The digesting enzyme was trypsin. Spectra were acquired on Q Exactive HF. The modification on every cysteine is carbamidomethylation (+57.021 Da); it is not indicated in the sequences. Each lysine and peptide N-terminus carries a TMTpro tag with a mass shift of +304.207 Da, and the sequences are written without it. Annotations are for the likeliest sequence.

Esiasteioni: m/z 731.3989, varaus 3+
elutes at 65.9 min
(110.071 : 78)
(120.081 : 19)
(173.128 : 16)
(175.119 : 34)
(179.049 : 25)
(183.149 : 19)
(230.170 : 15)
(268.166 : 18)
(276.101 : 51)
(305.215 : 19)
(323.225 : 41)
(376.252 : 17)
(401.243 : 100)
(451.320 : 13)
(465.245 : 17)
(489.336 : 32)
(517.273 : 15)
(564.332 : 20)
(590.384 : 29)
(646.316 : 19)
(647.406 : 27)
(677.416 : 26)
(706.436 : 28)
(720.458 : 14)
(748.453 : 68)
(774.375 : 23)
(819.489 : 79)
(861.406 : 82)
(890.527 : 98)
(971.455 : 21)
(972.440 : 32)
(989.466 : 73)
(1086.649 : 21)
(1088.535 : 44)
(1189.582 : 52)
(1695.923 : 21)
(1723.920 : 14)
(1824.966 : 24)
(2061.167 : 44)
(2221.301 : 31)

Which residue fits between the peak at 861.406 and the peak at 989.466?
Delta = 128.060; match: glutamine (Q) (residue mass 128.059).

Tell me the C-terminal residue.
Arginine, written R.

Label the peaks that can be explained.
y1 = 175.119; intact tag = 305.215; b1 = 376.252; b2 = 489.336; y4 = 517.273; b3 = 590.384; y5 = 646.316; b4 = 647.406; a5 = 720.458; b5 = 748.453; y6 = 774.375; b6 = 819.489; y7 = 861.406; b7 = 890.527; y8-H2O = 971.455; y8-NH3 = 972.440; y8 = 989.466; b9-H2O = 1086.649; y9 = 1088.535; y10 = 1189.582

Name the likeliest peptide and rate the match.
ALTGTAALTVQSQEDNLR (secure, 99%)

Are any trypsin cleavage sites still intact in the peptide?
None present.

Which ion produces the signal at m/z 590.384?
Assignment for m/z 590.384: b3, i.e. the first 3 residues (ALT), charge 1+.